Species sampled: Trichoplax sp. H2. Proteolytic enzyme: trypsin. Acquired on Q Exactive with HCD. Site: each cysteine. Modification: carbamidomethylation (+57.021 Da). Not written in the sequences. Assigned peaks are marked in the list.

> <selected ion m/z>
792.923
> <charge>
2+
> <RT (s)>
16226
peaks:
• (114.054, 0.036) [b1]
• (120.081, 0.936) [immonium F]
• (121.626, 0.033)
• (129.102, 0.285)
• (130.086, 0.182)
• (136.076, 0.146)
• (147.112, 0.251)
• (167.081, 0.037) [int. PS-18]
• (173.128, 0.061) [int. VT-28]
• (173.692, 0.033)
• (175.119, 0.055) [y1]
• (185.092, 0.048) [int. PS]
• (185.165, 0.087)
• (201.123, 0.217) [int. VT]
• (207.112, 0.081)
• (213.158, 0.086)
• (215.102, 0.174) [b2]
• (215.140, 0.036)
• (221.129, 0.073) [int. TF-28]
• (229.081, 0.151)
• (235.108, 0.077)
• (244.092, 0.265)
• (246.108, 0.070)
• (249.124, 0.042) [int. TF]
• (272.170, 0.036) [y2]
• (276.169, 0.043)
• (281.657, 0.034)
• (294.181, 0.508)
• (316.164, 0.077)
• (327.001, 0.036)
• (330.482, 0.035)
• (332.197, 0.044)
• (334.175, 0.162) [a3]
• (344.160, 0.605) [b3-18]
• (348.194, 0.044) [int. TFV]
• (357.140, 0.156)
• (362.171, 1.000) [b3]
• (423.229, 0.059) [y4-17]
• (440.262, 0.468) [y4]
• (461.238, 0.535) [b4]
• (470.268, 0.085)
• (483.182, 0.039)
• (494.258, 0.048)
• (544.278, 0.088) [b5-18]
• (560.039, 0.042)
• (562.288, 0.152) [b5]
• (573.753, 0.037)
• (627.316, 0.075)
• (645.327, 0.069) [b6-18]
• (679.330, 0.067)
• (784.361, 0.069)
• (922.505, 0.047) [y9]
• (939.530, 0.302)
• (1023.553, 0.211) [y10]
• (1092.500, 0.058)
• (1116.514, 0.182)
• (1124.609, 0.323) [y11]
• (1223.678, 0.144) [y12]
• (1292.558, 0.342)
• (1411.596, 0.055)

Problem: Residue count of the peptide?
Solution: Peptide length = 15 residues.

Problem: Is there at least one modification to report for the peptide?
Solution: Yes, this peptide carries acetylation on the N-terminus.

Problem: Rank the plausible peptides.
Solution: (ac)-ATFVTTQPSGIPAPR
Confidence in the match: 99%
Other candidates: n/a

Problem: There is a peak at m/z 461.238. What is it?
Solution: That's b4 at m/z 461.238, in other words the first 4 residues (ATFV), charge 1+.